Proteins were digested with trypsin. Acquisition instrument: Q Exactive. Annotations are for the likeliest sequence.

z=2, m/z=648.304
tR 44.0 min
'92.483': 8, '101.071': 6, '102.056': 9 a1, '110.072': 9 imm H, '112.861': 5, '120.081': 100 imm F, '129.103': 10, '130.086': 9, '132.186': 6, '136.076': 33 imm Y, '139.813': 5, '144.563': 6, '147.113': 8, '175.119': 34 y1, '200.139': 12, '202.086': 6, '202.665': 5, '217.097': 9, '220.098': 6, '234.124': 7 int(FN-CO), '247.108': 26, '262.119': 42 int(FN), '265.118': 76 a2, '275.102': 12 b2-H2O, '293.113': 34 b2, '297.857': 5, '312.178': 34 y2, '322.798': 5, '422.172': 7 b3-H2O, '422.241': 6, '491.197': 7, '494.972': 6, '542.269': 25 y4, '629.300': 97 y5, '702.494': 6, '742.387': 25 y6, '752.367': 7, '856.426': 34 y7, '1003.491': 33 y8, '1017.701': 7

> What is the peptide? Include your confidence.
EYFNISTEHR (confident)

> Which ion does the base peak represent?
m/z 120.081 is assigned as imm F, that is, the immonium ion of phenylalanine.

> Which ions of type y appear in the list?
y1, y2, y4, y5, y6, y7 and y8.

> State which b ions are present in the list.
b2.